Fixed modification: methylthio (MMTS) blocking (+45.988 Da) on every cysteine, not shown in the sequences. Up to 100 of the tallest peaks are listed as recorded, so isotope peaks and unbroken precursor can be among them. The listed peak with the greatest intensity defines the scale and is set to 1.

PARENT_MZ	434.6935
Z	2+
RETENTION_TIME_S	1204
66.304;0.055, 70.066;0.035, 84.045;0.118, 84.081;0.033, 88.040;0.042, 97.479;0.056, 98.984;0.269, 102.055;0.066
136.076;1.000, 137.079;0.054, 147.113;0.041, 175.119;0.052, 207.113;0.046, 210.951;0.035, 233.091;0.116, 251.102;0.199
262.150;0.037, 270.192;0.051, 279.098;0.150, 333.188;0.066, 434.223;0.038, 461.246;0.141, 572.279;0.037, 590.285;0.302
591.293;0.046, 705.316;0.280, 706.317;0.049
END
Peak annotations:
175.12 y1 +R
262.15 y2 +S
333.19 y3 +A
461.25 y4 +Q
590.29 y5 +E
705.32 y6 +D
279.10 b2 +YD
572.28 y5-18
251.10 a2
84.05 immonium E-18
88.04 immonium D
102.06 immonium E
136.08 immonium Y
137.08 immonium Y M+1
591.29 y5 M+1
706.32 y6 M+1
Peptide call: YDEQASR
Probability: 99%
Not ruled out: none close
Mods: none
Formula: C35H53N11O15
Calculated monoisotopic mass: 867.3723 Da
Share of listed intensity explained: 77%
Backbone bonds with an ion: 6 of 6
Protein: Protein SEY1 (SEY1, Q99287)
Location: 347-353
Precursor neutral mass: 867.372 Da
Residues whose order the peaks leave open: none

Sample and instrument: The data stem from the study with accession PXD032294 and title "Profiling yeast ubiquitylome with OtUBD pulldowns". The analysed material came from Saccharomyces cerevisiae. Recorded for this sample: material: whole cell lysate, affinity pulldown eluate; medium: YPD; time: mid-exponential phase. The proteins were cleaved with trypsin. Acquisition was done on Q Exactive.